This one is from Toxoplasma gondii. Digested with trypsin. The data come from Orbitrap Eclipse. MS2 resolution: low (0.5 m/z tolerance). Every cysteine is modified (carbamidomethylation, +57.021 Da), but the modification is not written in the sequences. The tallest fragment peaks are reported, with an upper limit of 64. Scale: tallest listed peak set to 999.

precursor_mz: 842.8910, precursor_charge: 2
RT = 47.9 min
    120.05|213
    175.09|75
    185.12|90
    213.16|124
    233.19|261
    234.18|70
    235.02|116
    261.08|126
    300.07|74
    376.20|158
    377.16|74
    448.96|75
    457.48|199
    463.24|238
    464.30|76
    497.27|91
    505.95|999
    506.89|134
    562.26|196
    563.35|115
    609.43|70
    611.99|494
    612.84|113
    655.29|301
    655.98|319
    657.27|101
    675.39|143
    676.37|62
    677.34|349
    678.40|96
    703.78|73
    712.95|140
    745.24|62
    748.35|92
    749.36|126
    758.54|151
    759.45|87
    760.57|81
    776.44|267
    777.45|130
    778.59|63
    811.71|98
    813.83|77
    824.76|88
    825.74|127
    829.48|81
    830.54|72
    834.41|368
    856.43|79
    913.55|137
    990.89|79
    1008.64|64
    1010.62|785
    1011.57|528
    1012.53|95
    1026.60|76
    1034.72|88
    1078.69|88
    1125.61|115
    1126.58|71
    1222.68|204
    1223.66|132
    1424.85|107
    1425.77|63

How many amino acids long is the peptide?
The peptide has 14 residues.

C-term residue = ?
That is arginine (R).

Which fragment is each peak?
y1 +R = 175.09, y4 +VCQ = 562.26, y5 +D = 677.34, y6 +V = 776.44, y7 +H = 913.55, y7 2+ = 457.48, y8 +P = 1010.62, y8 2+ = 505.95, y9 +D = 1125.61, y11 2+ +SP = 655.29, y12 +D = 1424.85, y12 2+ = 712.95, b2 +FL = 261.08, b3 +D = 376.20, b6 +SPD = 675.39, b9 +PHV = 1008.64, y12-H2O 2+ = 703.78, b6-H2O = 657.27, a2 = 233.19, y3 or b4 = 463.24, y10 2+ or b11 2+ = 611.99, b11 or y10 = 1222.68, b6 isotope = 676.37, y5 isotope = 678.40, y6 isotope = 777.45, y8 isotope = 1011.57, y9 isotope = 1126.58, y12 isotope = 1425.77

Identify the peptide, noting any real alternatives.
FLDSPDPHVDVCQR (very strong, 99%)

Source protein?
Uncharacterized protein (TGME49_253140, S8F7L6), residues 1117 to 1130.

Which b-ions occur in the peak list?
b2, b3, b6 and b9.

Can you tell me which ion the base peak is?
The peak at m/z 505.95 is assigned to y8 2+, which represents the last 8 residues (PHVDVCQR), charge 2+.

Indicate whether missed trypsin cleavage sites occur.
Missed sites: 0.